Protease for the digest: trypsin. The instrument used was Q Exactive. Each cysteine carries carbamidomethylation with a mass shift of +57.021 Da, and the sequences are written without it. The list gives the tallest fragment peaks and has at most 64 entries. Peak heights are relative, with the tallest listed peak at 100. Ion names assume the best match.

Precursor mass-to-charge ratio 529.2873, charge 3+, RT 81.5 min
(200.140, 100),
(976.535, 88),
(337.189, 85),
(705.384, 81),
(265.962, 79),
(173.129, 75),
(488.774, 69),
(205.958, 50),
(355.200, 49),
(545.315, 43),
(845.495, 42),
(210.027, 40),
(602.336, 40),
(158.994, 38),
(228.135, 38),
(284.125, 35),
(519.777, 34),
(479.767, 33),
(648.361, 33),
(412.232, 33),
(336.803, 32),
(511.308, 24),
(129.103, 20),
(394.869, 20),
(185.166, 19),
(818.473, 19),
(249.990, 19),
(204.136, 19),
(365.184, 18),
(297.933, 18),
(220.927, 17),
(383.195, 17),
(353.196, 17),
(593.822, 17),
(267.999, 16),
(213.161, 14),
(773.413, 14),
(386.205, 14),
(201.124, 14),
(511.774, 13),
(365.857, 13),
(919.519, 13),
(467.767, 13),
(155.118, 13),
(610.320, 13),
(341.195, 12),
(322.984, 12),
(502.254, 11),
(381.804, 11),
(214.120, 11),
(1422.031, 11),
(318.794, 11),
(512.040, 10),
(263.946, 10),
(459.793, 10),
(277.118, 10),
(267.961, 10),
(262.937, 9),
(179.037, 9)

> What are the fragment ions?
y1-H2O 129.103
y2 204.136
b3 284.125
y3 341.195
y7^2+ 353.196
a4 355.200
b4-H2O 365.184
b4 383.195
internal ATVN 386.205
y4 412.232
y10-H2O^2+ 479.767
y10^2+ 488.774
y5 511.308
y11^2+ 545.315
y12-NH3^2+ 593.822
y12^2+ 602.336
b6 610.320
y6 648.361
y7 705.384
y8 818.473
y9 919.519
y10 976.535

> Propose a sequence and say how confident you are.
1. (-17.03)-QATVNIGTIGHVAHGK, confident, 99%

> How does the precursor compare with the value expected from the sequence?
The computed m/z is 529.2864; the error is therefore +1.8 ppm.

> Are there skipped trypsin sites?
The peptide contains none.

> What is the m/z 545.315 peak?
m/z 545.315 represents y11^2+, namely the last 11 residues (IGTIGHVAHGK), charge 2+.